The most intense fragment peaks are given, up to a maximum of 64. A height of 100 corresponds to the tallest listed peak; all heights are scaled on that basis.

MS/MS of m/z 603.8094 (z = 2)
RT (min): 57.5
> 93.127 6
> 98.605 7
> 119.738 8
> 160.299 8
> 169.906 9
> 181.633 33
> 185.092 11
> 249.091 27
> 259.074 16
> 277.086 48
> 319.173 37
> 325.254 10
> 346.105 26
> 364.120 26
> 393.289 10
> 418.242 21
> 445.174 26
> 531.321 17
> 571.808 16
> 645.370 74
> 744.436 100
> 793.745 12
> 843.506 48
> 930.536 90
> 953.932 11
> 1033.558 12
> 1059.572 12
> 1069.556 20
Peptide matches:
1. M[+15.9949]ESVVNLVGSR	99%
Molecular formula: C49H87N15O18S
Monoisotopic mass: 1205.6074 Da
Error: -2.6 ppm
Share of listed intensity explained: 77%
Backbone bonds with an ion: 8 of 10
Order taken from the database: G9-R11
Assigned peaks: {"y7": 744.436, "y9": 930.536, "y6": 645.370, "b2": 277.086, "y8": 843.506, "y3": 319.173, "a2": 249.091, "b3-H2O": 346.105, "b4-H2O": 445.174, "b3": 364.120, "y4": 418.242, "y5": 531.321, "b2-H2O": 259.074, "y10": 1059.572}

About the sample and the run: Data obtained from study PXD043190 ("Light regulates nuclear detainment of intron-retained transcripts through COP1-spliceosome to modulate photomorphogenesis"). The origin of the sample is Arabidopsis thaliana. Conditions of this sample: genotype: DCS2 overexpression (YFP tag); treatment: immunoprecipitation bait DCS2 (YFP tag). The protease here was trypsin. How were the spectra acquired? On Orbitrap Fusion, using HCD.